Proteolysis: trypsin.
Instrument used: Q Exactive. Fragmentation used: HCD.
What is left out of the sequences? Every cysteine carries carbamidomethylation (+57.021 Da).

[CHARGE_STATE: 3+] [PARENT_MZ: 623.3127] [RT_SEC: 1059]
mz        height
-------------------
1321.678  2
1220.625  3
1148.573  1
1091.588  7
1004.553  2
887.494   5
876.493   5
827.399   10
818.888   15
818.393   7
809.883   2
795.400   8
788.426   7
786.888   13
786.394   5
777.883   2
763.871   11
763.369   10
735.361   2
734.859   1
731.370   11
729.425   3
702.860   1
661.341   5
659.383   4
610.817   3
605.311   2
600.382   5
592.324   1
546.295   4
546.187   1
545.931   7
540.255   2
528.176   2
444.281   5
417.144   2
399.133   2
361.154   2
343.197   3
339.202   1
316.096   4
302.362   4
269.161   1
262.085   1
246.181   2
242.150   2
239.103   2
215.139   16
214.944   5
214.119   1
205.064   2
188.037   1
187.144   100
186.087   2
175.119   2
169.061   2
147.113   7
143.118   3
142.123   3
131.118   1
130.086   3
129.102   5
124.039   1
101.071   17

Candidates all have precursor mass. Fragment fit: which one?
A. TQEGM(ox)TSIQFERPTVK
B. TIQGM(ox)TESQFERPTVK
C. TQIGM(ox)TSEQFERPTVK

It is B, TIQGM(ox)TESQFERPTVK. Per candidate, the matched b and y ions number 7 for A, 18 for B and 14 for C.

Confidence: firm, 99%
What each peak is: a2 187.144; imm Q 101.071; b2 215.139; y14-17^2 818.888; y13^2 M+1 763.871; y13-64^2 731.370; y13^2 763.369; y14^2 827.399; y14-64^2 795.400; y1 147.113; y9 1091.588; y14-18^2 818.393; y11^2 661.341; y1-18 129.102; y7 876.493; y5 600.382; y4 444.281; y9^2 546.295; y1-17 130.086; y6 729.425; y10 1220.625; y10^2 610.817; b3 343.197; y11 1321.678; int. QG 186.087; y2 246.181; int. IQ 242.150; int. GM(ox) 205.064; y12^2 M+1 735.361; y8 1004.553; y12^2 734.859; y12-64^2 702.860